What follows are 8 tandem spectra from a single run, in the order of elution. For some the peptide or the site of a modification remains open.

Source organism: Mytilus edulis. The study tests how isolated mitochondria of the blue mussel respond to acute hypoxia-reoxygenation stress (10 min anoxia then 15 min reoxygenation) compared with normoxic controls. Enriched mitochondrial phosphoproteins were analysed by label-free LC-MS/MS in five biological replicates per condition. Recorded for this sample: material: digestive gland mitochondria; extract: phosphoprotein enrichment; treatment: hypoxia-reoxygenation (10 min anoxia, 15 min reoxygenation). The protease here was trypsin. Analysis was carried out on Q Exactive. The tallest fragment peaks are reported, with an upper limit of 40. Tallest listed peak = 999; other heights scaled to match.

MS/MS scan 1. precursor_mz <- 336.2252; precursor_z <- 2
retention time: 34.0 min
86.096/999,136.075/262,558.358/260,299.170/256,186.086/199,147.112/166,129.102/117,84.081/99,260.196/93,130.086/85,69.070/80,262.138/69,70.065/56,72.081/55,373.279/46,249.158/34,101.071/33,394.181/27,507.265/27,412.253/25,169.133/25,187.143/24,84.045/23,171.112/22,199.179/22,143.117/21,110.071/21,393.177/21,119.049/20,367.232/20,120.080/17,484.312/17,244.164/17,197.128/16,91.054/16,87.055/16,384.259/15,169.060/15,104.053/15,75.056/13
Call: AVAGLIK
Chance of being right: 0.35
Not ruled out: LGIGALK, probability 0.20
More than one sequence is compatible with the scan.
Annotation, taking the likeliest candidate: immonium V at 72.081 | immonium K-NH3 at 84.081 | immonium L/I at 86.096 | y1-H2O at 129.102 | y1-NH3 at 130.086 | a2 at 143.117 | y1 at 147.112 | b2 at 171.112 | y2 at 260.196 | b4 at 299.170 | y3 at 373.279 | a5 at 384.259 | b5 at 412.253 | y5-NH3 at 484.312

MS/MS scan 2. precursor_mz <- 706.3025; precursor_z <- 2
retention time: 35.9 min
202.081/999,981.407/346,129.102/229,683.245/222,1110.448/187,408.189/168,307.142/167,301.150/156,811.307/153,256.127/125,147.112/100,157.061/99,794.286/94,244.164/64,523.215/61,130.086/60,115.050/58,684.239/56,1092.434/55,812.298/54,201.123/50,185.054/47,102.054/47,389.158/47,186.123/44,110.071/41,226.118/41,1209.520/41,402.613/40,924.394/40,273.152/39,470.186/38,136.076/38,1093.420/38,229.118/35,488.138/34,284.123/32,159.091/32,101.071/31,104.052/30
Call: unknown

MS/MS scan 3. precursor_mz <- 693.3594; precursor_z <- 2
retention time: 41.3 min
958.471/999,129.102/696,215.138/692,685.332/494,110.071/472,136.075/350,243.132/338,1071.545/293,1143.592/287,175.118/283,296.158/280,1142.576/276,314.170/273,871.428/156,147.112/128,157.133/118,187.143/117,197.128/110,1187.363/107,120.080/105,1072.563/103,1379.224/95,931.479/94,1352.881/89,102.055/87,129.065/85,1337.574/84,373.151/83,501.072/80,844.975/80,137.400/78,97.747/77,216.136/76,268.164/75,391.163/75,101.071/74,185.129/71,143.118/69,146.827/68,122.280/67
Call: no confident match

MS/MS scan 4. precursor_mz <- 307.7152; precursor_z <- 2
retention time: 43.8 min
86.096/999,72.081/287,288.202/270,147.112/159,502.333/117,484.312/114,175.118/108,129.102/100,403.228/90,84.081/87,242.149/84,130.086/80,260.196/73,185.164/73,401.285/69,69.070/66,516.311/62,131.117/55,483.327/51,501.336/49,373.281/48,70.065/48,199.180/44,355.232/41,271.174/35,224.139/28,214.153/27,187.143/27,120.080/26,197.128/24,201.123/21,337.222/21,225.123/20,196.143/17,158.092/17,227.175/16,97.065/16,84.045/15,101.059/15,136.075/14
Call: no reliable match

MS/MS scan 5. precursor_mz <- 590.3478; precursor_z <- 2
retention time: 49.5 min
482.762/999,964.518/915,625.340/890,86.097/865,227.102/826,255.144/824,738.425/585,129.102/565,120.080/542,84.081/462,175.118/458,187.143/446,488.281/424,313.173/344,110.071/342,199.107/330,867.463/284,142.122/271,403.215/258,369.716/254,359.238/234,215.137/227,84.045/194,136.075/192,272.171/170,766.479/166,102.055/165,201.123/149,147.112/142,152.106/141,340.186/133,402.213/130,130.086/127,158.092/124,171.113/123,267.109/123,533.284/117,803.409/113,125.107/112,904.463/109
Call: unidentified

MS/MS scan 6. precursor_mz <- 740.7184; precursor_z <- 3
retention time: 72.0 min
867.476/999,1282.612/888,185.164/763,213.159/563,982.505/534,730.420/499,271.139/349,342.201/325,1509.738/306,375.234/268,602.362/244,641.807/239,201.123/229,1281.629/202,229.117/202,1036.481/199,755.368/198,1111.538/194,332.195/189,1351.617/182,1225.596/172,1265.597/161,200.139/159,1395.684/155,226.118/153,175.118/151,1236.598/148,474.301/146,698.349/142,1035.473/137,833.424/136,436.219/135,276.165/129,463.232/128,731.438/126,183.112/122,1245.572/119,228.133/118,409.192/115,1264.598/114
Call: unassigned

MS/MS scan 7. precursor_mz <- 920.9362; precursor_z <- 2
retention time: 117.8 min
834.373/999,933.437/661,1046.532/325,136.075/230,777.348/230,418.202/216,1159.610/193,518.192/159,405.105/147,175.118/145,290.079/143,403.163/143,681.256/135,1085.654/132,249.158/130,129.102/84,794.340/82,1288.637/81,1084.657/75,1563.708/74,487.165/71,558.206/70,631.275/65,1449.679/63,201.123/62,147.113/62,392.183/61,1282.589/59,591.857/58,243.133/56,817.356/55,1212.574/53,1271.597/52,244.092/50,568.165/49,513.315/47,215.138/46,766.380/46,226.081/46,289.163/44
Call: none found

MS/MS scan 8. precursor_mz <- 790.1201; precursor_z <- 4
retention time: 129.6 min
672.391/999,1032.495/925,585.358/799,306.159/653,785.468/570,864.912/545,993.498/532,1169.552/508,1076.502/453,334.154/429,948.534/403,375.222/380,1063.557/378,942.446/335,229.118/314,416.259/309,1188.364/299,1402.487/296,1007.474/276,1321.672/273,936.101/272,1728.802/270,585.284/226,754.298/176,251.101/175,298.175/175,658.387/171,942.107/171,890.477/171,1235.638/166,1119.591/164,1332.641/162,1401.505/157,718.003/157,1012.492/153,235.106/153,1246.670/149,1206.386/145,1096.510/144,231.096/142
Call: no peptide assigned